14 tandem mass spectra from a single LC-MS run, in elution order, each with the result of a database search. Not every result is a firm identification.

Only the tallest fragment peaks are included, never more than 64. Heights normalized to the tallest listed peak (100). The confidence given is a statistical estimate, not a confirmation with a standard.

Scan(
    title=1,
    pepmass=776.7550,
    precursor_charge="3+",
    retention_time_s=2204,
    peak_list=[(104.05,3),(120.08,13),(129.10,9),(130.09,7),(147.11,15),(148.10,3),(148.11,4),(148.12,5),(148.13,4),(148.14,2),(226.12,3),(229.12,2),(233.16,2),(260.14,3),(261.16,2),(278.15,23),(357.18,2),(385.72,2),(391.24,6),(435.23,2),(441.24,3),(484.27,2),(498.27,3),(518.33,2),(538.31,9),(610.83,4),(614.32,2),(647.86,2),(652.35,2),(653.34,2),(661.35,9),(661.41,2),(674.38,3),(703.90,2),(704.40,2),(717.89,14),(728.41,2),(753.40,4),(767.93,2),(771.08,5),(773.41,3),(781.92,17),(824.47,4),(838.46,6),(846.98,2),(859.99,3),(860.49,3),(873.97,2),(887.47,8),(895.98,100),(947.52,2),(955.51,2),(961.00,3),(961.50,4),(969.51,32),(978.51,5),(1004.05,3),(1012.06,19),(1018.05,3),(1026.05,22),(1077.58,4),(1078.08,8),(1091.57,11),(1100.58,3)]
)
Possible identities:
#1 RVQTERPQPQTLQLDFLMK (99%)
Formula: C102H170N30O30S; Intensity explained: 81%; Organism: Homo sapiens; Measured neutral mass: 2327.243 Da
What each peak is: 895.98 b15++, 969.51 b16++, 278.15 y2, 1026.05 b17++, 781.92 b13++, 147.11 y1, 717.89 b12++, 120.08 b2-NH3++, 1091.57 b18++, 538.31 y4, 661.35 b11++, 129.10 y1-H2O, 887.47 b15-NH3++, 1078.08 y18-H2O++ 13C, 130.09 y1-NH3, 391.24 y3, 838.46 b14++, 978.51 b8-NH3, 771.08 p-NH3+++, 1077.58 y18-H2O++, 753.40 b6-NH3, 610.83 b10++, 961.50 b16-NH3++ 13C, 773.41 b13-NH3++, 498.27 b8++, 104.05 immonium M, 961.00 b16-NH3++, 260.14 y2-H2O, 226.12 PQ internal, 652.35 b11-H2O++, 357.18 QLD internal, 653.34 y5, 261.16 FL internal, 614.32 b5, 229.12 LD internal, 385.72 b6++, 233.16 FL-CO internal

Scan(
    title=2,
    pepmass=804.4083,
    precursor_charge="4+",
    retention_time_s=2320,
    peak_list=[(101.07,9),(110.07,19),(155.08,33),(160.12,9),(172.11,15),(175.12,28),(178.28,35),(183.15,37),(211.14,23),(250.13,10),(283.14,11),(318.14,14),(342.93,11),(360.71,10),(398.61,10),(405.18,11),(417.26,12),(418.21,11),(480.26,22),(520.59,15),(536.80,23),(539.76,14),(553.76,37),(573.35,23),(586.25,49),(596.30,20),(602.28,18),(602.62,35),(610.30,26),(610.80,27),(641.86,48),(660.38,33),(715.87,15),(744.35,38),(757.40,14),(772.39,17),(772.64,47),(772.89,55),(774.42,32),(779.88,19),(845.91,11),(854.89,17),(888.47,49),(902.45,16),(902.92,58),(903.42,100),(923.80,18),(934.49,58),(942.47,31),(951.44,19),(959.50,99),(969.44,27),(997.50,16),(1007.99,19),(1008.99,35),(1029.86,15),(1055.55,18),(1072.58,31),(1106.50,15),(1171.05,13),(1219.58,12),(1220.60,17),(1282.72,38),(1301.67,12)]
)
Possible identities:
#1 GAPGYSLDQAHHLPIEMDPLIANNSGVNKR (90%)
Formula: C139H220N42O44S; Intensity explained: 48%; Organism: Homo sapiens; Measured neutral mass: 3213.604 Da
What each peak is: 959.50 y9, 934.49 y17++, 772.89 y28++++ 13C2, 586.25 PIEMD internal, 888.47 y8, 641.86 y12++, 772.64 y28++++ 13C, 1282.72 y12, 660.38 y6, 774.42 y7, 942.47 y9-NH3, 1072.58 y10, 175.12 y1, 573.35 y5, 536.80 y10++, 480.26 y9++, 110.07 immonium H, 1055.55 y10-NH3, 923.80 y25+++, 772.39 y28++++, 318.14 PGY internal, 757.40 y7-NH3, 417.26 y3, 283.14 b4, 405.18 PGYS internal, 101.07 a2

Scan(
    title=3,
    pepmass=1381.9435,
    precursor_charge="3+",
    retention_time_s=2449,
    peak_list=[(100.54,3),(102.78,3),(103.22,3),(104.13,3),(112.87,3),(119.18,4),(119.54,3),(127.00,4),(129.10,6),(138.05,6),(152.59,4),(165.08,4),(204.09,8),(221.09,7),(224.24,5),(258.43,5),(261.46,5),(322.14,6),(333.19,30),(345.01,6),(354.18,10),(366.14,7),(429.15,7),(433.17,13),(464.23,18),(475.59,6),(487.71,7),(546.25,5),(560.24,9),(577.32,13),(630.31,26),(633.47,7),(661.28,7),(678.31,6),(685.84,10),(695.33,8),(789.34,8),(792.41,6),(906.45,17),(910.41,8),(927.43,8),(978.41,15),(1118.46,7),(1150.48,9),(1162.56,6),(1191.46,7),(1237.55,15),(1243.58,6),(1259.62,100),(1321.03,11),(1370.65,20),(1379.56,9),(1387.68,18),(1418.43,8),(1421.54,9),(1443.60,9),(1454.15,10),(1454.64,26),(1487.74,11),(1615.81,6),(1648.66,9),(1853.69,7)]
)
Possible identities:
#1 YGTELNQGDMKPPSYDSDEGNETEVQPQQNSQLMWK (90%)
Formula: C175H263N47O66S2; Intensity explained: 62%; Organism: Homo sapiens; Measured neutral mass: 4142.809 Da
What each peak is: 1259.62 y10, 333.19 y2, 630.31 y10++, 1454.64 y25++ 13C, 1370.65 y11-NH3, 464.23 y3, 1387.68 y11, 906.45 y7, 978.41 b9, 1237.55 b11, 577.32 y4, 433.17 b4-H2O, 1321.03 b24-NH3++, 1454.15 y25++, 354.18 QPQ internal, 789.34 b7-NH3, 661.28 b6-NH3, 221.09 b2, 678.31 b6, 1162.56 y9, 792.41 y6, 322.14 b3, 129.10 y1-H2O, 546.25 b5-H2O

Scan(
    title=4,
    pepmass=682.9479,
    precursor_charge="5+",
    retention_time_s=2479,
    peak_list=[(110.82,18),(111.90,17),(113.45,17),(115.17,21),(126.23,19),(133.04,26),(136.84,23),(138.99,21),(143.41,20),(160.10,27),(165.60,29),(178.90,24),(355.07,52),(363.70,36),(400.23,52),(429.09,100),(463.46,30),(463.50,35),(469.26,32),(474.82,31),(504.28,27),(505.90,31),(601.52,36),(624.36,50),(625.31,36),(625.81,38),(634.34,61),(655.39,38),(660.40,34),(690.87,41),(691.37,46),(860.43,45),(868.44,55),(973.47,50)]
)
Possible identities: unassigned
Measured neutral mass: 3409.703 Da

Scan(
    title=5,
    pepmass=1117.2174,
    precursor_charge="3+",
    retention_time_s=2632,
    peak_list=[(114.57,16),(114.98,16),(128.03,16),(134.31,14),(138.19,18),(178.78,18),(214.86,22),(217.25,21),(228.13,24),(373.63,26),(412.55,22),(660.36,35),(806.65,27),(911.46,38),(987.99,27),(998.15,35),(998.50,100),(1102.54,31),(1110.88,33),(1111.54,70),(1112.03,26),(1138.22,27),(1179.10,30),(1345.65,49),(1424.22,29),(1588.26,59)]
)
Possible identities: unknown
Measured neutral mass: 3348.630 Da

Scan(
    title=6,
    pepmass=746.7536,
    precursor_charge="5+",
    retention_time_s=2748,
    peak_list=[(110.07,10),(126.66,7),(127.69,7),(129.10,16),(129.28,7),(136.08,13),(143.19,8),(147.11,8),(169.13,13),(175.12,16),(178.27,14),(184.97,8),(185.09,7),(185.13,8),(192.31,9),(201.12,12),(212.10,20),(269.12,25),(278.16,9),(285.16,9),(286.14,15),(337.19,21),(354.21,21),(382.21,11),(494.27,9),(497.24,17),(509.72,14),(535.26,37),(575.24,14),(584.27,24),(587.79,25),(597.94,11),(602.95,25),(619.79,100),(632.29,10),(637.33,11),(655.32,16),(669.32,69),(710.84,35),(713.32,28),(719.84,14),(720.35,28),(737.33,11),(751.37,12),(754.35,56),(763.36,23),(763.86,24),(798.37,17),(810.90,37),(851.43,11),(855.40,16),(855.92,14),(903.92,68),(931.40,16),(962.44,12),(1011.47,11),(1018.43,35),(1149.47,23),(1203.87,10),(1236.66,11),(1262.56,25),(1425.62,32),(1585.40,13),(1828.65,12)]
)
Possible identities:
#1 M(+15.99)IHSM(+15.99)VAHLDAVTSLAVDPNGIYLMSGSHDC(+57.02)SIR (90%)
Formula: C157H253N45O52S4; Intensity explained: 69%; Organism: Homo sapiens; Measured neutral mass: 3728.732 Da
What each peak is: 619.79 b11++, 669.32 b12++, 903.92 y16++, 754.35 b14-H2O++, 810.90 b15-H2O++, 535.26 y4, 1018.43 y9, 710.84 b13-H2O++, 1425.62 y12, 713.32 y12++, 602.95 y16+++, 1262.56 y11, 269.12 PNG internal, 763.86 b14++ 13C, 584.27 b10++, 763.36 b14++, 1149.47 y10, 212.10 PN internal, 798.37 y14++, 175.12 y1, 855.40 y15++, 931.40 y8, 286.14 DAV internal, 719.84 b13++, 509.72 y9++, 575.24 y10++, 136.08 immonium Y, 201.12 VT internal, 382.21 PNGI internal, 632.29 y5-H2O, 110.07 immonium H, 285.16 NGI internal, 185.13 LA internal

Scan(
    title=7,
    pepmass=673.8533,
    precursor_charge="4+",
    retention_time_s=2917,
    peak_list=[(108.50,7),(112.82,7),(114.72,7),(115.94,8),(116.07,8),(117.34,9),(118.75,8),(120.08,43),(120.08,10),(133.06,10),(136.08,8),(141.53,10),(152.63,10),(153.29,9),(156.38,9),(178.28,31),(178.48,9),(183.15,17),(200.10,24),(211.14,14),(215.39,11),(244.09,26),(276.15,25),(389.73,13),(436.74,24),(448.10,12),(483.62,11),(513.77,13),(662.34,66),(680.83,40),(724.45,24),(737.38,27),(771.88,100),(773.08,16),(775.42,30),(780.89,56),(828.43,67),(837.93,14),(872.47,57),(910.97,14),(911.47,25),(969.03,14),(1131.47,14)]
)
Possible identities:
#1 AQIQQSTHTHLDISLFPLGLTDEK (90%)
Formula: C119H190N32O39; Intensity explained: 66%; Organism: Homo sapiens; Measured neutral mass: 2691.384 Da
What each peak is: 771.88 b14-H2O++, 828.43 b15-H2O++, 662.34 y6, 872.47 y8, 780.89 b14++, 120.08 immonium F, 680.83 b12++, 775.42 y7, 737.38 b13++, 911.47 b16++ 13C, 276.15 y2, 200.10 b2, 436.74 y8++, 183.15 PL-CO internal, 211.14 PL internal, 910.97 b16++

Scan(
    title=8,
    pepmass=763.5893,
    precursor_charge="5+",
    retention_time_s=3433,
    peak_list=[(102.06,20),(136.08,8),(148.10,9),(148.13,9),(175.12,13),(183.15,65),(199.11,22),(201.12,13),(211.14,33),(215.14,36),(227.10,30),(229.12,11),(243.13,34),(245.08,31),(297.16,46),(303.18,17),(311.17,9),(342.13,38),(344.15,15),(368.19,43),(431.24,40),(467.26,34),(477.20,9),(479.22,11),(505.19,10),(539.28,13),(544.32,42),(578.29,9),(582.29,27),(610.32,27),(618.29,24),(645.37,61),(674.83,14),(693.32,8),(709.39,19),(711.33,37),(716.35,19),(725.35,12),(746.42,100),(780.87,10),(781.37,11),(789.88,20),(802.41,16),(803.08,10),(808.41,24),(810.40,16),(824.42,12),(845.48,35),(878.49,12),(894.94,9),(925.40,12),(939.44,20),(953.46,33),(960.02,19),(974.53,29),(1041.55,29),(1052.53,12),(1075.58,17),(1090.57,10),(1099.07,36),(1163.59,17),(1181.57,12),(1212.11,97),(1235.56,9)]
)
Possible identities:
#1 IEPAQAVDEVEPLPEDYYTRPVNLTEVTTLQQR (99%)
Formula: C168H265N43O58; Intensity explained: 80%; Organism: Homo sapiens; Measured neutral mass: 3812.910 Da
What each peak is: 746.42 y6, 1212.11 y20++, 183.15 PL-CO internal, 645.37 y5, 297.16 PAQ internal, 368.19 PAQA internal, 544.32 y4, 431.24 y3, 342.13 PED internal, 1099.07 y18++, 215.14 a2, 845.48 y7, 467.26 PAQAV internal, 243.13 b2, 211.14 PL internal, 953.46 b9, 245.08 DE internal, 227.10 EP internal, 974.53 y8, 1041.55 y17++, 582.29 PAQAVD internal, 610.32 b6, 808.41 y20+++, 199.11 EP-CO internal, 102.06 immonium E, 960.02 y16++, 709.39 b7, 1163.59 y19++, 1075.58 y9, 303.18 y2, 344.15 VDE internal, 175.12 y1, 201.12 VT internal, 539.28 b5, 1052.53 b10, 1181.57 b11, 878.49 y15++, 824.42 b8, 229.12 EV internal, 505.19 PEDY internal, 311.17 PVN internal, 136.08 immonium Y

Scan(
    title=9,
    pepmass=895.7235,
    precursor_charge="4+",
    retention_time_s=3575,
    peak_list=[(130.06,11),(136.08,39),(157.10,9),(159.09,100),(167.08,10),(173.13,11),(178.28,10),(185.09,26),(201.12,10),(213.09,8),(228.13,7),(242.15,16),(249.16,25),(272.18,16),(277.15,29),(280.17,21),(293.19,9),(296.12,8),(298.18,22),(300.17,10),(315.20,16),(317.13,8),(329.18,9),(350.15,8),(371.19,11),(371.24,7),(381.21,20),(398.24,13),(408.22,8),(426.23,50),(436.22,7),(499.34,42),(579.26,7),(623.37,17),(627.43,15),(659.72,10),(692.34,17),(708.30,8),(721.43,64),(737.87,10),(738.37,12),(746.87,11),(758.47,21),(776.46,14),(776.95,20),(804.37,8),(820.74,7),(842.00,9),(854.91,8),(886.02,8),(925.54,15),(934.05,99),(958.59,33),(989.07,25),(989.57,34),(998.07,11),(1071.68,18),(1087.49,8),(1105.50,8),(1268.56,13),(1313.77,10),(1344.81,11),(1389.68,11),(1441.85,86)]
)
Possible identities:
#1 IYMANVENTSYWLQPSLQPSSVISIMKPVRK (90%)
Formula: C162H259N41O46S2; Intensity explained: 79%; Organism: Homo sapiens; Measured neutral mass: 3578.865 Da
What each peak is: 159.09 immonium W, 934.05 y17++, 1441.85 y13, 721.43 y13++, 426.23 LQPS internal, 499.34 y4, 136.08 immonium Y, 989.57 y18-NH3++, 958.59 y8, 277.15 b2, 185.09 PS internal, 989.07 y18-H2O++, 249.16 a2, 298.18 PSL internal, 280.17 PSL-H2O internal, 758.47 y6, 776.95 y14-NH3++, 1071.68 y9, 692.34 b6, 272.18 WL-CO internal, 242.15 LQ internal, 925.54 y17-NH3++, 627.43 y5, 776.46 y14-H2O++, 1268.56 b11-H2O, 371.19 PSSV internal, 998.07 y18++, 173.13 SL-CO internal, 1344.81 y12, 201.12 SL internal, 167.08 PS-H2O internal, 300.17 WL internal, 157.10 PS-CO internal, 329.18 SLQ internal, 842.00 y15++, 317.13 MAN internal, 1105.50 b10-H2O, 350.15 YW internal

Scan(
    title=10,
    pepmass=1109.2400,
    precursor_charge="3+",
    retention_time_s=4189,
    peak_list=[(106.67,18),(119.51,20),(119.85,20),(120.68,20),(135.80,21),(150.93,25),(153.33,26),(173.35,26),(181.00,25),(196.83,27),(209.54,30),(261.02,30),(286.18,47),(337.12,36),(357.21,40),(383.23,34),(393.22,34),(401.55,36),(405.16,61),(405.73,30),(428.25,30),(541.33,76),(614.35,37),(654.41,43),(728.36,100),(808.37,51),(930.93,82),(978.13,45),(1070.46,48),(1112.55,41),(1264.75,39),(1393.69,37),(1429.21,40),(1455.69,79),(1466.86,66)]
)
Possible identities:
#1 TALALAIAQELGSKVPFC(+57.02)PM(+15.99)VGSEVYSTEIK (90%)
Formula: C148H241N35O47S2; Intensity explained: 43%; Organism: Homo sapiens; Measured neutral mass: 3324.698 Da
What each peak is: 728.36 y13++, 1455.69 y13, 541.33 b6, 1466.86 b15, 405.16 PFC(+57.02) internal, 808.37 y14++, 286.18 b3, 654.41 b7, 1112.55 y10, 357.21 b4

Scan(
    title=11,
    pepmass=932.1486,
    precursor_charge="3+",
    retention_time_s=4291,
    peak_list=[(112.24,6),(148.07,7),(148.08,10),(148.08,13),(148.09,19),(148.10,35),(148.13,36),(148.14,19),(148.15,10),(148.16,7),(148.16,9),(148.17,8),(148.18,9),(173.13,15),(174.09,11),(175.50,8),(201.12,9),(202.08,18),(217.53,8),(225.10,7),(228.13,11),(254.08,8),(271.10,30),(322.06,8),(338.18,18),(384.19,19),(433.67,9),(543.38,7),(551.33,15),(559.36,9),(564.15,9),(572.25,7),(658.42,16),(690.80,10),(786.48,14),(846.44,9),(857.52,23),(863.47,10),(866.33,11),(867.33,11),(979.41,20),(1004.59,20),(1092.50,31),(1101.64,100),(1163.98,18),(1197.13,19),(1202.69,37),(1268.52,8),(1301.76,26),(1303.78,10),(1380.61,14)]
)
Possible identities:
#1 NSSLPSEQHGDDLIVTPFAQVLASLR (90%)
Formula: C122H196N34O41; Intensity explained: 51%; Organism: Homo sapiens; Measured neutral mass: 2793.424 Da
What each peak is: 1101.64 y10, 1202.69 y11, 271.10 b3-H2O, 1301.76 y12, 857.52 y8, 1004.59 y9, 384.19 b4-H2O, 1197.13 y22++, 202.08 b2, 658.42 y6, 173.13 SL-CO internal, 551.33 y10++, 786.48 y7, 1380.61 b13, 228.13 QV internal, 174.09 a2, 690.80 b13++, 201.12 SL internal, 559.36 y5

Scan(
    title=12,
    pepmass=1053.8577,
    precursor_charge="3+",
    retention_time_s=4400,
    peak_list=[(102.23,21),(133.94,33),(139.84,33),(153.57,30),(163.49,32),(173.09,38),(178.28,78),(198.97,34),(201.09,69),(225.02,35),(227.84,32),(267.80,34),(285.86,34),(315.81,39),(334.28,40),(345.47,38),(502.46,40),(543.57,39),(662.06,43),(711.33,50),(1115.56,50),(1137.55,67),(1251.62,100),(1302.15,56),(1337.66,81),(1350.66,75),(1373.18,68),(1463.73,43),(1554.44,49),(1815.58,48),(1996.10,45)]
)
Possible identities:
#1 EAITAATC(+57.02)LTEALVDHLNVGVAQAYMNQR (90%)
Formula: C134H219N39O45S2; Intensity explained: 44%; Organism: Homo sapiens; Measured neutral mass: 3158.551 Da
What each peak is: 1251.62 y22++, 1337.66 y24++, 1350.66 y12, 201.09 b2, 1373.18 y25++, 1137.55 y10, 1302.15 y23++, 711.33 y5, 1463.73 y13, 173.09 a2

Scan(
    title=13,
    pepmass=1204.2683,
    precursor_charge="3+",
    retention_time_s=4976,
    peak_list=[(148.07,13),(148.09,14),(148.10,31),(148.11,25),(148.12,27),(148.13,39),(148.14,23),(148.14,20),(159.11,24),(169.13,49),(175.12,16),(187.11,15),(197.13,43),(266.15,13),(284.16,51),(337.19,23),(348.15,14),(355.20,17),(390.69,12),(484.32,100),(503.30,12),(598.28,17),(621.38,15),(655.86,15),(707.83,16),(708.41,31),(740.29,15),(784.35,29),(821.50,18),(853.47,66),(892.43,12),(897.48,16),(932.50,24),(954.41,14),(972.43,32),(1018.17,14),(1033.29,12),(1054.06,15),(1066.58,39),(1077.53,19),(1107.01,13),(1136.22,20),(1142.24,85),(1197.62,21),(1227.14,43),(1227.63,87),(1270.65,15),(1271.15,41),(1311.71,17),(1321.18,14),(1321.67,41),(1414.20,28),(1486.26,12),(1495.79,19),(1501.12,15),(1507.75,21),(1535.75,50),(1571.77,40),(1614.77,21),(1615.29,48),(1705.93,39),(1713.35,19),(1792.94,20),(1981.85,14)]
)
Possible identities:
#1 SVPVSAGGEGETSPYSLEASPLGQLMNMLSHPVIR (99%)
Formula: C156H252N42O52S2; Intensity explained: 56%; Organism: Homo sapiens; Measured neutral mass: 3609.783 Da
What each peak is: 484.32 y4, 1227.63 y22++ 13C, 1142.24 y33+++, 853.47 y15++, 284.16 b3, 1535.75 y29++, 1227.14 y22++, 1271.15 y23++ 13C, 1321.67 y24++ 13C, 1705.93 y15, 1066.58 y9, 708.41 y6, 1414.20 y26++, 159.11 a2, 932.50 y17++, 1197.62 y10, 1614.77 y31++, 1792.94 y16, 1495.79 y13, 821.50 y7, 355.20 PVSA internal, 175.12 y1, 655.86 y11++, 187.11 b2, 621.38 y5, 1270.65 y23++, 1321.18 y24++, 348.15 SPY internal, 266.15 b3-H2O

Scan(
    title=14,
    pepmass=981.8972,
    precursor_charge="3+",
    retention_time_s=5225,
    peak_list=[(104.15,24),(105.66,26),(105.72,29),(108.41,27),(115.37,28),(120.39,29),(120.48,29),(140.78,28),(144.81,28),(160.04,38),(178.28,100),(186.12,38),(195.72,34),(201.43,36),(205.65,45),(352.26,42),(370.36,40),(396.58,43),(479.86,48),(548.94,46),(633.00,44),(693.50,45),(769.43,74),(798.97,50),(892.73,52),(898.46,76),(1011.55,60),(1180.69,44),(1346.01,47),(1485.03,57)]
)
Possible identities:
#1 GKLGELVDGLVVPSALVTAILEAPVTEPR (60%)
#2 anything else (40%)
Measured neutral mass: 2942.670 Da
What each peak is: 898.46 y8, 1011.55 y9, 1180.69 b12, 186.12 b2

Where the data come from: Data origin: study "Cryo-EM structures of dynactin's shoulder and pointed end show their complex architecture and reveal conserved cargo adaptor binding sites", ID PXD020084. The sample material stems from Homo sapiens. Conditions of this sample: run type: fraction series; material: purified dynactin complex from brain; treatment: BS3 crosslinking; dose: 1.5 mM BS3; time: 2 hours crosslinking at 4 °C; extract: peptide size exclusion crosslink enrichment; fraction: SEC fraction 9. The proteins were cleaved with trypsin. The instrument used was Orbitrap Fusion Lumos.